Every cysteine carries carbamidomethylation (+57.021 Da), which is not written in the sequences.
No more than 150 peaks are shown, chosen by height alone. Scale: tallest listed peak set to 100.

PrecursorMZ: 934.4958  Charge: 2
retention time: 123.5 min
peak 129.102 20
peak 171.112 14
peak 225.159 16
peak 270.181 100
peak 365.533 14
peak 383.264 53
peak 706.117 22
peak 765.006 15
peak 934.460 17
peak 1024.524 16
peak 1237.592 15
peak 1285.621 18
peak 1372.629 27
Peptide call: AVVILSGGM(+15.99)DSTTAAFIAK
Posterior probability: 0.90
Alternatives: nothing close
PTMs: oxidation on M9 | Matched intensity: 71% | Cleavages seen: 6 of 18 | Protein match: 7-cyano-7-deazaguanine synthase (queC, B9L986) | Protein positions: 4-22 | Measured neutral mass: 1866.977 Da | Order taken from the database: A1-V2, G7-M9, D10-K19
Fragment annotation:
  129.102 y1-H2O
  171.112 b2
  270.181 b3
  383.264 b4
  1024.524 y10
  1285.621 y13
  1372.629 y14

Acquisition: The analysed material came from Nautilia sp. PV-1. The sample: strain: PV-1; material: cells; genome: NZ_CP026530. The protease used was trypsin. Data were collected on Q Exactive HF.